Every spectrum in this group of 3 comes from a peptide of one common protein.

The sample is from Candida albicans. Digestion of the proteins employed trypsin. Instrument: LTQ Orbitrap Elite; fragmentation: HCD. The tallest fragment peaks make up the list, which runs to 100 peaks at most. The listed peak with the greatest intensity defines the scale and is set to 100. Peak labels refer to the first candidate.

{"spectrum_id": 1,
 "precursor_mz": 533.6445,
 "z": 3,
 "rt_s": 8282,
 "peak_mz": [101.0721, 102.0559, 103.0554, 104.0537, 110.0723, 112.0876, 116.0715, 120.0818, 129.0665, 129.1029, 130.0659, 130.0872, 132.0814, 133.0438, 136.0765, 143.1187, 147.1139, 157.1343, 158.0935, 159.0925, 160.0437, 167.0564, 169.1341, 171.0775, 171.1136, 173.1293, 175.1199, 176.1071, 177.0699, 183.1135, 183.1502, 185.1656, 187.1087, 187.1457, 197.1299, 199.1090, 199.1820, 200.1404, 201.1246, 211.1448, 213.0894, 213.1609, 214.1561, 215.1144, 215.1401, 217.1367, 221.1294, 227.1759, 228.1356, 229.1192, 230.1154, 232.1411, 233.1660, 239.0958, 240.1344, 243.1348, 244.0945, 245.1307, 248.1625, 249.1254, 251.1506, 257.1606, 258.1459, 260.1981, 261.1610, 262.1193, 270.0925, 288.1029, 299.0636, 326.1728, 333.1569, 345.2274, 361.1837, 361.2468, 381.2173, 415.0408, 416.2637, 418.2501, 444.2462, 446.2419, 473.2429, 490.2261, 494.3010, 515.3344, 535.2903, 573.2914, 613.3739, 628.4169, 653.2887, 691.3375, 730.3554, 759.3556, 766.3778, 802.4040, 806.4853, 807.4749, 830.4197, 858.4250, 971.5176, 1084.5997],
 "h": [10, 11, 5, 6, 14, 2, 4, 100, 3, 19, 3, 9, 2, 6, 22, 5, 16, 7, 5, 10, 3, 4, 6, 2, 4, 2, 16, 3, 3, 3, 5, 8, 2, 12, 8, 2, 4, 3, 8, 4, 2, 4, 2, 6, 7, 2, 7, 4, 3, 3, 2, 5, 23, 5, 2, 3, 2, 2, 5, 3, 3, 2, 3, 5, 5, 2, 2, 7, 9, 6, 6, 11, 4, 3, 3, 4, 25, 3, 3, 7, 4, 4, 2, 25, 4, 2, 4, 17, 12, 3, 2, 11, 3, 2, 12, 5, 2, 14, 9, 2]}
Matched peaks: 102.0559 [E immonium]; 112.0876 [R-NH3 immonium]; 158.0935 [y1-NH3]; 175.1199 [y1]; 199.1090 [b2-NH3]; 215.1144 [y2-NH3]; 232.1411 [y2]; 345.2274 [y3]; 416.2637 [y4]; 444.2462 [b4]; 515.3344 [y5]; 573.2914 [b5]; 628.4169 [y6]; 759.3556 [b7]; 858.4250 [b8]; 971.5176 [b9]; 1084.5997 [b10]
Potential peptides: {"KSDLEADVLLVAIGR": "firm, 99%"}
Apparently also in the isolation window: TIFPVEFIYEGER [z=3] - 215.1401 [b2]; 361.1837 [y3]; 490.2261 [y4]; 653.2887 [y5]; 766.3778 [y6]

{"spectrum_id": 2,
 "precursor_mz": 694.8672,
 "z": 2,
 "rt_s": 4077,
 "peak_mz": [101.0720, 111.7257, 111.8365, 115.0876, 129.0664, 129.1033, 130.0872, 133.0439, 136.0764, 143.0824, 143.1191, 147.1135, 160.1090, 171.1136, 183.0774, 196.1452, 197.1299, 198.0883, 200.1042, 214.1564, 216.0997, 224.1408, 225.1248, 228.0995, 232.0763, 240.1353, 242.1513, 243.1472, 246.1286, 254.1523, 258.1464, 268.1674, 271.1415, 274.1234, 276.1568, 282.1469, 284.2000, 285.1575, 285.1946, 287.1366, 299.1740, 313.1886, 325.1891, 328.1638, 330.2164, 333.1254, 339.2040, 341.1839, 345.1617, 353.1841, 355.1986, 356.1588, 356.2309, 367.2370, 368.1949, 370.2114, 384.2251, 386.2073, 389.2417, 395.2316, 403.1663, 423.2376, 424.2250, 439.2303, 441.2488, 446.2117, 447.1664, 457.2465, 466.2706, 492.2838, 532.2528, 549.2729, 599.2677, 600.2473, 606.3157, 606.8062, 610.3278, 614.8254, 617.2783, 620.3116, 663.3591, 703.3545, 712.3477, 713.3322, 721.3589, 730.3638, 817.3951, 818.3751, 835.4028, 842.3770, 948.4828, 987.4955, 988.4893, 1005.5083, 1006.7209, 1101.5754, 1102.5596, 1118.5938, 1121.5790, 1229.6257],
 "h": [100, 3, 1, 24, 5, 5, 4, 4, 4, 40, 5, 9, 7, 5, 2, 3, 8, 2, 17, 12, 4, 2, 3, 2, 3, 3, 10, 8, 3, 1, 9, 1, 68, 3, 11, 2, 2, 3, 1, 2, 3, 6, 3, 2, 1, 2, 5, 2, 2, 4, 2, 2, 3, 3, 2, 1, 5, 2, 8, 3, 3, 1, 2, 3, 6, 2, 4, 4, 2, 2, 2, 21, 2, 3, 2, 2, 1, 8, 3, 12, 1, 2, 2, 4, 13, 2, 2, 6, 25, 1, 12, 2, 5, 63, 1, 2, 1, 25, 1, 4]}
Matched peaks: 101.0720 [Q immonium]; 115.0876 [a2]; 129.1033 [y1-H2O]; 130.0872 [y1-NH3]; 133.0439 [C(cam) immonium]; 143.0824 [b2]; 143.1191 [int(LG-CO)]; 147.1135 [y1]; 171.1136 [int(LG)]; 198.0883 [int(NT-H2O)]; 200.1042 [int(AQ)]; 214.1564 [int(QL-CO)]; 216.0997 [int(NT)]; 232.0763 [int(AC(cam))]; 242.1513 [int(QL)]; 243.1472 [a3]; 246.1286 [int(C(cam)I-CO)]; 258.1464 [y2-H2O]; 271.1415 [b3]; 274.1234 [int(C(cam)I)]; 276.1568 [y2]; 284.2000 [int(LGL)]; 285.1575 [int(GLN)]; 287.1366 [int(NTA)]; 299.1740 [int(QLG)]; 313.1886 [int(AQL)]; 333.1254 [int(TAC(cam))]; 345.1617 [int(AC(cam)I)]; 356.2309 [a4]; 370.2114 [int(AQLG)]; 384.2251 [b4]; 386.2073 [int(GLNT)]; 389.2417 [y3]; 403.1663 [int(C(cam)IE)]; 423.2376 [b5-H2O]; 424.2250 [b5-NH3]; 441.2488 [b5]; 446.2117 [int(TAC(cam)I)]; 447.1664 [int(NTAC(cam))]; 549.2729 [y4]; 614.8254 [y11-H2O++]; 620.3116 [y5]; 703.3545 [y6-H2O]; 721.3589 [y6]; 817.3951 [y7-H2O]; 818.3751 [y7-NH3]; 835.4028 [y7]; 948.4828 [y8]; 987.4955 [y9-H2O]; 988.4893 [y9-NH3]; 1005.5083 [y9]; 1101.5754 [y10-NH3]; 1118.5938 [y10]; 1229.6257 [y11-NH3]
Potential peptides: {"AAQLGLNTAC(cam)IEK": "firm, 99%"}

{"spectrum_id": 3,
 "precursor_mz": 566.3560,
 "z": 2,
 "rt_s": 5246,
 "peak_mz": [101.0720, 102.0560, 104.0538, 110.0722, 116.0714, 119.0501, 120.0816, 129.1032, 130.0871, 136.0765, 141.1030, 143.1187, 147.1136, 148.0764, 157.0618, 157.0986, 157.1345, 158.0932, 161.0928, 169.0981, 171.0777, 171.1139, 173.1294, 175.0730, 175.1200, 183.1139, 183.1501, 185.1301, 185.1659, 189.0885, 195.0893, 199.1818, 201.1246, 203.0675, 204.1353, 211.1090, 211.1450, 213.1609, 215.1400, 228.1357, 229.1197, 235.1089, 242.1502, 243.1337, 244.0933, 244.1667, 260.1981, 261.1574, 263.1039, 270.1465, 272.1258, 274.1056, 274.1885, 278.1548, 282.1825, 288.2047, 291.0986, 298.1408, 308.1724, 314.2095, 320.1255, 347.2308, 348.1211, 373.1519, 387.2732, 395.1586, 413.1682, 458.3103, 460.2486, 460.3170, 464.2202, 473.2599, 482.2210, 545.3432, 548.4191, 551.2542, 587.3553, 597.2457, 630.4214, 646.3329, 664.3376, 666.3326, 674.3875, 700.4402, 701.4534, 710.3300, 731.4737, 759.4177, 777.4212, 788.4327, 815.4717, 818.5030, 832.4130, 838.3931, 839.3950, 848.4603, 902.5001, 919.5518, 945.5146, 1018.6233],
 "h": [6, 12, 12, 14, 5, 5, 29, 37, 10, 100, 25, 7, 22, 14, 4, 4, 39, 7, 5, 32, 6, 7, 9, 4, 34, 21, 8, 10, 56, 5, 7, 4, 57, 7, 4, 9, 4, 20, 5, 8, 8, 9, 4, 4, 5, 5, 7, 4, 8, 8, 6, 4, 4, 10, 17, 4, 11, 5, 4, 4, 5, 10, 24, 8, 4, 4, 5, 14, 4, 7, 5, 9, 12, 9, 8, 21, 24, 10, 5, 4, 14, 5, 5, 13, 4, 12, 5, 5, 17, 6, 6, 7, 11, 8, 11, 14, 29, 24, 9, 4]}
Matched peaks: 129.1032 [y1-H2O]; 130.0871 [y1-NH3]; 147.1136 [y1]; 185.1659 [a2]; 213.1609 [b2]; 260.1981 [y2]; 314.2095 [b3]; 347.2308 [y3]; 460.3170 [y4]; 630.4214 [y6]; 731.4737 [y7]; 818.5030 [y8]; 919.5518 [y9]; 1018.6233 [y10]
Potential peptides: {"IVTSTGILSLK": "firm, 99%"}
Apparently also in the isolation window: AIPALISGEMK [z=2] - 185.1301 [b2]; 278.1548 [y2]; 282.1825 [b3]; 464.2202 [y4]; 551.2542 [y5]; 664.3376 [y6]; 777.4212 [y7]; 848.4603 [y8]; 945.5146 [y9]

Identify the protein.
Dihydrolipoyl dehydrogenase (LPD1, Q59RQ6).

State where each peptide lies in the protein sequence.
AAQLGLNTACIEK (44-56), IVTSTGILSLK (185-195), KSDLEADVLLVAIGR (284-298).

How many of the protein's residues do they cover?
Residue count: 39 covered of 491 total (8%).